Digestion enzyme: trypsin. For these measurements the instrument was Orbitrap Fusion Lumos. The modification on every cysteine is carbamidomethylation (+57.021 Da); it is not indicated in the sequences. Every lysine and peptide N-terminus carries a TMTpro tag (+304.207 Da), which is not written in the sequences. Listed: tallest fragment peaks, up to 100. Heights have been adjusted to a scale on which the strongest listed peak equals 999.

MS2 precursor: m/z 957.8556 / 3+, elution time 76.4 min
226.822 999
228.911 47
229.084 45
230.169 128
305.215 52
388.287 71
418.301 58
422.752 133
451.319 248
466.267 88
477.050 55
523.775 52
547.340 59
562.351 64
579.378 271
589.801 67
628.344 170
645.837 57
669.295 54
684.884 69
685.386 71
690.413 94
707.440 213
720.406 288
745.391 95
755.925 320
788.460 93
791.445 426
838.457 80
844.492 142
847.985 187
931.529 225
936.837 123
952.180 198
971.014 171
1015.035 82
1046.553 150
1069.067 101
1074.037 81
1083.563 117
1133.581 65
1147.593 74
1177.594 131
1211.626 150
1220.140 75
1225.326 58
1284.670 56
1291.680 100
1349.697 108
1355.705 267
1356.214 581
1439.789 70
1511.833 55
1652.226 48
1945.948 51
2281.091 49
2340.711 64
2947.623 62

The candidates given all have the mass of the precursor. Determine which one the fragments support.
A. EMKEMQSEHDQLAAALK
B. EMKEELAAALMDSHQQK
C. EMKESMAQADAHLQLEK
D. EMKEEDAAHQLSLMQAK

Answer: B
Matches (b and y ions) = 2 for A, 19 for B, 1 for C and 2 for D.

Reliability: firm
Annotation: 305.215: intact tag, 422.752: y4(2+), 451.319: y1, 466.267: y5(2+), 523.775: y6(2+), 562.351: y2-NH3, 579.378: y2, 628.344: b5(2+), 645.837: y8(2+), 684.884: b6(2+), 685.386: b6(2+) isotope, 690.413: y3-NH3, 707.440: y3, 720.406: b7(2+), 755.925: b8(2+), 791.445: b9(2+), 844.492: y4, 847.985: b10(2+), 931.529: y5, 952.180: precursor-NH3(3+), 971.014: b12(2+), 1046.553: y6, 1177.594: y7, 1439.789: b7